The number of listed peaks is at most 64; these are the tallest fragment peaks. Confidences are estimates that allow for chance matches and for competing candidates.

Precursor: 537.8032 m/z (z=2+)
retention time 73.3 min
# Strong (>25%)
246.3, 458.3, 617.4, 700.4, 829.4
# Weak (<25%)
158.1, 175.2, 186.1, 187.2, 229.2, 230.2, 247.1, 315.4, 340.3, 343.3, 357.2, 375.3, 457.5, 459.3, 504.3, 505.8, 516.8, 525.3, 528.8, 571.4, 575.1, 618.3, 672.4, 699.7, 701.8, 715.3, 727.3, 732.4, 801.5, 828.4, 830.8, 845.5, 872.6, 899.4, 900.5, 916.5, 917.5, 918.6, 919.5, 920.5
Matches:
1. (tmt)-LDLEEAR 0.99
Modifications: a TMT 6/10/11-plex tag on the N-terminus
Molecular formula: C43[13C]4H80N11[15N]O16
Theoretical neutral mass: 1073.5920 Da
Protein: Chromosome segregation protein SMC (PAPYR_5194, A0ABQ8UN52)
Position in protein: 63-69
Protein's organism: Paratrimastix pyriformis
Measured neutral mass: 1073.592 Da
Fragment matches:
b5+: 829.4
y2+: 246.3
b2+: 458.3
y5+: 617.4
b4+: 700.4
y3+: 375.3
b6+: 900.5
y6+: 732.4
parent-H2O++: 528.8
y1+: 175.2
a5+: 801.5
b3+: 571.4
b1+: 343.3
y2-NH3+: 229.2
a1+: 315.4
y5+ isotope: 618.3
b2+ isotope: 459.3
y1-NH3+: 158.1
a4+: 672.4

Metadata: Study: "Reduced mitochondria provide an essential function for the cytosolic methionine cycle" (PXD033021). The biological material was derived from Paratrimastix pyriformis. The sample: material: cells; tmt channels: differential centrifugation subcellular fractions (LOPIT). The sample was digested using trypsin. How were the spectra acquired? On Orbitrap Fusion, using CID. MS2 resolution: low (0.5 m/z tolerance).